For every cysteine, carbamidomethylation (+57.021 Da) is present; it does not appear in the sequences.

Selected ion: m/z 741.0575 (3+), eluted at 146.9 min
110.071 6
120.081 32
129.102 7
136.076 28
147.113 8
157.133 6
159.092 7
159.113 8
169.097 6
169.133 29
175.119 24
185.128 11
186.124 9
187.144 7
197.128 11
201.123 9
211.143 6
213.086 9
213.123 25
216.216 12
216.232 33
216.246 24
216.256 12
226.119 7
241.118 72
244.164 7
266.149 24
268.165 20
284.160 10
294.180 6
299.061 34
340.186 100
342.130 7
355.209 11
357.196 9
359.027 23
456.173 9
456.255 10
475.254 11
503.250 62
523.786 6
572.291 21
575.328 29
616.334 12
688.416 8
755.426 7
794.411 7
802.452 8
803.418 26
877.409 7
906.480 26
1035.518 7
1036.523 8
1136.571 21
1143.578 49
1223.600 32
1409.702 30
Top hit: (+26.02)-VDVYIPVSVSTEGFFVTHAK [strong, 90%]
Theoretical neutral mass: 2220.1467 Da
Precursor error: +1.8 ppm
Bond coverage: 12 of 19
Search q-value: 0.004
Observed mass: 2220.151 Da
Residues the ladder does not order: V1-D2, P6-V7, S8-V9, G13-V16, H18-A19
Matched peaks: 110.07 [Imm-H]; 120.08 [Imm-F]; 129.10 [y1-H2O]; 136.08 [Imm-Y]; 147.11 [y1]; 169.13 [internal PV-CO]; 197.13 [internal PV]; 201.12 [y2-NH3]; 211.14 [internal IP]; 213.12 [a2]; 241.12 [b2]; 266.15 [internal PVS-H2O]; 284.16 [internal PVS]; 340.19 [b3]; 355.21 [y3]; 456.26 [y4]; 475.25 [a4]; 503.25 [b4]; 616.33 [b5]; 794.41 [y15-H2O^2]; 803.42 [y15^2]; 906.48 [y8]; 1035.52 [y9]; 1036.52 [y9 isotope]; 1136.57 [y10]; 1223.60 [y11]; 1409.70 [y13]

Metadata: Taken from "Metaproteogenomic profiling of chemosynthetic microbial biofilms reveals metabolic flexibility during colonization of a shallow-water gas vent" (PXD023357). Sample conditions: organism: microbial mat metagenome (Epsilon- and Gammaproteobacteria); material: filamentous microbial biofilm; setting: shallow-water marine gas vent, about 3 m depth; extract: total protein, Laemmli buffer and urea, in-gel trypsin digest; method: label-free nanoLC-MS/MS, C18, Q Exactive HF, data-dependent acquisition. Digestion was done with trypsin.